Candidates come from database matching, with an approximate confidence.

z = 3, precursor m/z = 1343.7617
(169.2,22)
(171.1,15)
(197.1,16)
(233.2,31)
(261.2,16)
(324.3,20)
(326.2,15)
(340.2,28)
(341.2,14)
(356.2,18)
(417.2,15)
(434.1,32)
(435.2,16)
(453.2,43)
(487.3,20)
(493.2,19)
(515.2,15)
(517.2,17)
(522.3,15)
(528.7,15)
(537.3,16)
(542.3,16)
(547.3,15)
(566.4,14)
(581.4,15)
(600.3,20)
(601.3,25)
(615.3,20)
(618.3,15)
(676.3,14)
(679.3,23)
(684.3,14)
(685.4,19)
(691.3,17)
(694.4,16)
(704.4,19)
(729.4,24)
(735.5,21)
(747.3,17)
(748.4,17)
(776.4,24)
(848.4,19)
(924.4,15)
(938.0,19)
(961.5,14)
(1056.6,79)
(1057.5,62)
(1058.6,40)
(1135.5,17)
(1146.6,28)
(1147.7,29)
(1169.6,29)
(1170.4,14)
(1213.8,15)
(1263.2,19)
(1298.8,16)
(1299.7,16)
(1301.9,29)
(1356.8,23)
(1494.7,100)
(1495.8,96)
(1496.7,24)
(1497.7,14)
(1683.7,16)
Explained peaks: y4 = 434.1; y5 +I = 547.3; y6 +A = 618.3; y11 = 1056.6; y11++ = 528.7; y12 +L = 1169.6; y13 +E = 1298.8; y15 +PV = 1494.7; b2 +FI = 261.2; b5 +PLE = 600.3; y4-NH3 = 417.2; y6-NH3 = 601.3; y8-NH3 = 729.4; b3-H2O = 340.2; b4-H2O = 453.2; a2 = 233.2; a6 = 685.4; y11 iso1 = 1057.5; y12 iso1 = 1170.4; y13 iso1 = 1299.7; y15 iso1 = 1495.8
Top candidate: FIPLEIKPLGLGQPIIYNQIVSTPVELPNVAGAIGMAR (0.90)
Modifications: none | Share of listed intensity explained: 47% | Protein: peptidylprolyl isomerase (Tery_2704, Q111D1) | Position in protein: 97-134 | Observed mass: 4028.263 Da | Residues whose order the peaks leave open: F1-I2, P3-E5, I6-T23, P24-V25, P28-G32, G35-R38

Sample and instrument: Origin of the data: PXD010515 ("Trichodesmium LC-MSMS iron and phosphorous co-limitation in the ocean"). The origin of the sample is Trichodesmium erythraeum IMS101. Recorded for this sample: strain: IMS101. The proteins had been digested by trypsin. The instrument in this experiment was Orbitrap Fusion. Fragment masses are of low resolution, good to about 0.5 m/z.